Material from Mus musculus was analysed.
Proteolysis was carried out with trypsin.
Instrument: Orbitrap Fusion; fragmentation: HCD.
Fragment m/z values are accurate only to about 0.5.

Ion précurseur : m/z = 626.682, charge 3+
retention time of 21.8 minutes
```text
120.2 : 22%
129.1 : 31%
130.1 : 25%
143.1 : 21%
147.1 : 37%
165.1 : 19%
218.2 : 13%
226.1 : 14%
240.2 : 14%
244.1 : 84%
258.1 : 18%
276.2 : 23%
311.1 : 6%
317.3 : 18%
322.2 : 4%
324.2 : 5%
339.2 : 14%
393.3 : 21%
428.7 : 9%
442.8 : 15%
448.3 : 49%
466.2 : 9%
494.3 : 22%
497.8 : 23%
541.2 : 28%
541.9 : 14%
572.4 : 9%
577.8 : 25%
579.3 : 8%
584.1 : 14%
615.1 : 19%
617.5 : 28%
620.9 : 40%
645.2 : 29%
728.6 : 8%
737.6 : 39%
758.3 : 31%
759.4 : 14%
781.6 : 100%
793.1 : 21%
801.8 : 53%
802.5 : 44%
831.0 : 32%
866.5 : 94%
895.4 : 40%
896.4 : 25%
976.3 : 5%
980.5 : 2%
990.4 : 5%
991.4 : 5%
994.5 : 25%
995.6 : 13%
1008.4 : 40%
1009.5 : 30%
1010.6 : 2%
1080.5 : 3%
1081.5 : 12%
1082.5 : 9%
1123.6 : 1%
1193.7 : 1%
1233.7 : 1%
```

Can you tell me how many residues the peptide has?
Residue count: 16.

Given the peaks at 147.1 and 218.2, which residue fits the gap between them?
Gap 71.1: alanine (A), residue mass 71.0.

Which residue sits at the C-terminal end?
K, lysine.

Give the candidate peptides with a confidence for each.
FQEHSRVPVIRPDVAK [0.98]

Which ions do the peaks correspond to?
781.6 -> b13++, 866.5 -> b15++ or y15++, 801.8 -> y14++, 620.9 -> p-H2O+++, 737.6 -> y13++, 147.1 -> y1, 831.0 -> b14++, 129.1 -> y1-H2O, 541.2 -> b9++, 994.5 -> y9, 577.8 -> y15+++, 497.8 -> y9++, 276.2 -> b2, 120.2 -> imm F, 393.3 -> b6++, 793.1 -> y14-H2O++, 317.3 -> y3, 258.1 -> b2-H2O, 442.8 -> b7++, 218.2 -> y2, 995.6 -> y9 isotope, 728.6 -> y13-H2O++, 1080.5 -> b9, 1193.7 -> b10

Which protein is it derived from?
Propionyl-CoA carboxylase alpha chain, mitochondrial (Pcca, Q91ZA3), residues 539 to 554.

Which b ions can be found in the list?
b2, b6, b7, b9, b10, b13 and b14.

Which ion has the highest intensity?
What appears at m/z 781.6 is b13++, namely the first 13 residues (FQEHSRVPVIRPD), charge 2+.